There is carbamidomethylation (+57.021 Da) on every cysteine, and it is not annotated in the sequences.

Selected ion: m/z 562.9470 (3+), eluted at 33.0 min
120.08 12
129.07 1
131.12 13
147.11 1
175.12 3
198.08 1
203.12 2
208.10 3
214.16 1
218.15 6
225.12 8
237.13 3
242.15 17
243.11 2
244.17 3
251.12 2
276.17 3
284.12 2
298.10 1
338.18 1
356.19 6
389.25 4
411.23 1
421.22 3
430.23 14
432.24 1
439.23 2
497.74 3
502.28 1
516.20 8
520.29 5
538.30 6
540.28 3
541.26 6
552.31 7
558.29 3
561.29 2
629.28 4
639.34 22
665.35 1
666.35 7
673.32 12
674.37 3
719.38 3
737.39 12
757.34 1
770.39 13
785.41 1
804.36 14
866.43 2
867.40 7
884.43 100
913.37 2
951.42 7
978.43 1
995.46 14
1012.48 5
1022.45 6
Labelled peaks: 147.11 -> y1, 244.17 -> y2, 298.10 -> b2, 432.24 -> y4, 516.20 -> b4, 561.29 -> y5, 629.28 -> b5, 674.37 -> y6, 757.34 -> b6, 785.41 -> y7-NH3, 867.40 -> b7-H2O, 995.46 -> b8-H2O
Ranked matches:
1) HCAFLQQQLETSPK (90%)
Calculated monoisotopic mass: 1685.8195 Da | Explained intensity: 11% | Protein match: Glutathione S-transferase (SMACR_02072, A0A8S8ZVH0) | Protein positions: 174-187 | Organism: Sordaria macrospora | Observed mass: 1685.819 Da
Further peaks fit a co-eluting peptide: LQNMSYLTR, charge 2, m/z 563.29; its peaks: 175.12 -> y1, 242.15 -> b2, 276.17 -> y2, 356.19 -> b3, 389.25 -> y3, 552.31 -> y4, 639.34 -> y5, 770.39 -> y6, 884.43 -> y7

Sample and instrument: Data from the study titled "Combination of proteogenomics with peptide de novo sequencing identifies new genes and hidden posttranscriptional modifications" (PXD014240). The origin of the sample is Sordaria macrospora. Conditions of this sample: strain: R19027 (wild type); genotype: wild type; genome: PRJNA391581; material: mycelium; time: 7 days; medium: BMM liquid medium; method: trypsin digestion, pH 8. The protease here was trypsin.